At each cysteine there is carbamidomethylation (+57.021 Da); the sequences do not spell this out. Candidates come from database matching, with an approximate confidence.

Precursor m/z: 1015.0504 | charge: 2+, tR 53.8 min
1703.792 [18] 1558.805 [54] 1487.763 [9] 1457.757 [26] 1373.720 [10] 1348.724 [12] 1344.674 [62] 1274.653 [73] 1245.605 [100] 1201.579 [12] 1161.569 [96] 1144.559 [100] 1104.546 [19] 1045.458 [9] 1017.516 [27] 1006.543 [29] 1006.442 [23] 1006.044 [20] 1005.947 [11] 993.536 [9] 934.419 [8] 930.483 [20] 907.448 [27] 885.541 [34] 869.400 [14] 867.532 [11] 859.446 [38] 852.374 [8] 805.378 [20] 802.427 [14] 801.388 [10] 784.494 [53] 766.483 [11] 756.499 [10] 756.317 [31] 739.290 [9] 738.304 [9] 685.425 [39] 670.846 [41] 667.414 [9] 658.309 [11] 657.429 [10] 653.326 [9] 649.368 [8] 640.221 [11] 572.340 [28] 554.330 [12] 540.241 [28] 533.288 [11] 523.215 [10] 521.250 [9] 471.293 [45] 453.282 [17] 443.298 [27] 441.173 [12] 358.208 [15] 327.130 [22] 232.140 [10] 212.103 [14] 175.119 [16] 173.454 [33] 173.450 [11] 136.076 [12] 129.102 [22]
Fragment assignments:
mz,ion
175.12,y1
358.21,b4
443.30,a5
453.28,b5-H2O
471.29,b5
521.25,y4
554.33,b6-H2O
572.34,b6
657.43,a7
658.31,y5
667.41,b7-H2O
685.43,b7
756.50,a8
766.48,b8-H2O
784.49,b8
805.38,y6
867.53,b9-H2O
885.54,b9
934.42,y7
1006.04,prec-H2O^2
1006.54,prec-NH3^2
1144.56,y9
1245.61,y10
1344.67,y11
1457.76,y12
1558.81,y13
Best hit: KGTAITLVTPIEFHSMQR
ID confidence: confident, 99%
Modifications: none; Explained intensity: 50%; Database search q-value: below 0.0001; Measured neutral mass: 2028.086 Da; Order not fixed by the main ion series: K1-A4, P10-I11, S15-Q17
Further peaks fit a co-eluting peptide: TDPNDNVIGSSAGPATGMLGR, 2+, precursor 1015.48. Ions: y2 232.14, y5 533.29, b7 756.32, y8 802.43, y9 859.45, b8 869.40, y10 930.48, y11 1017.52, y12 1104.55, y13 1161.57, y14 1274.65, y15 1373.72, y16 1487.76

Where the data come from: Species listed for the study: Sulfurospirillum multivorans and Sulfurospirillum cavolei NBRC 109482. Conditions of this sample: material: cells; extract: crude extract, short SDS gel cleanup. Protease: trypsin. These are HCD spectra acquired on Orbitrap Fusion.